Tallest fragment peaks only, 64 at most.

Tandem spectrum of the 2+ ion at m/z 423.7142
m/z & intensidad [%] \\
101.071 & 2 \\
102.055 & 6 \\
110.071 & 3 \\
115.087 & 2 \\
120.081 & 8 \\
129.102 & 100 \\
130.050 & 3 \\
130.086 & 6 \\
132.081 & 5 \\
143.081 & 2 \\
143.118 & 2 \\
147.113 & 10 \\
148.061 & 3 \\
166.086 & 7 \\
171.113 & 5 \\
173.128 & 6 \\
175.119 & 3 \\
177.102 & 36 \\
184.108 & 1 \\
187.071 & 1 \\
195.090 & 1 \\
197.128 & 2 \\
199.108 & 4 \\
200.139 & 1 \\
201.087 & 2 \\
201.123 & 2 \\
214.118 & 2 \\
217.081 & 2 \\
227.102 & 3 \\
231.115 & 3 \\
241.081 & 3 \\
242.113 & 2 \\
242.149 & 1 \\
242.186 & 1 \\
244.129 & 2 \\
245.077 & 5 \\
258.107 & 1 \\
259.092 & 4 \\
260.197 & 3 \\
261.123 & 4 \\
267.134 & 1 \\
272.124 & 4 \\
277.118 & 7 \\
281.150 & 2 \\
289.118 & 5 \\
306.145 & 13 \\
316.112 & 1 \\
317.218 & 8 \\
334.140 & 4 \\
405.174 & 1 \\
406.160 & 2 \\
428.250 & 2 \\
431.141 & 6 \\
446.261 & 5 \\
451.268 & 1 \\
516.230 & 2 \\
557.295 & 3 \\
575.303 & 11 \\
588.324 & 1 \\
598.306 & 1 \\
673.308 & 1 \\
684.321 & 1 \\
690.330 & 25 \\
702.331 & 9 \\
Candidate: [Carbamidomethyl]-VDEEGLK
Probability: 0.90
Other possibilities: n/a
Formula: C35H59N9O15
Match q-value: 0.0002
Protein match: Protein S100-A2 (S100A2, P29034)
Protein positions: 51-57
Protein's organism: Homo sapiens
What each peak is: imm E (102.055), a1 (129.102), y1-NH3 (130.086), internal-GL-CO (143.118), y1 (147.113), internal-GL (171.113), internal-EG (187.071), internal-DE-CO (217.081), internal-EE-H2O (241.081), y2-H2O (242.186), a2 (244.129), internal-DE (245.077), internal-EE (259.092), y2 (260.197), b2 (272.124), internal-EEG (316.112), y3 (317.218), y4-H2O (428.250), internal-DEEG (431.141), y4 (446.261), y5-H2O (557.295), y5 (575.303), y6-NH3 (673.308), y6 (690.330)

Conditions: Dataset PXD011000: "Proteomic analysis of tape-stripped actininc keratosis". In terms of species, the sample is from Homo sapiens. Sample conditions: material: skin stratum corneum (tape strip); clinical group: actinic keratosis lesion. enzyme=trypsin. Run on Q Exactive, fragmented with HCD.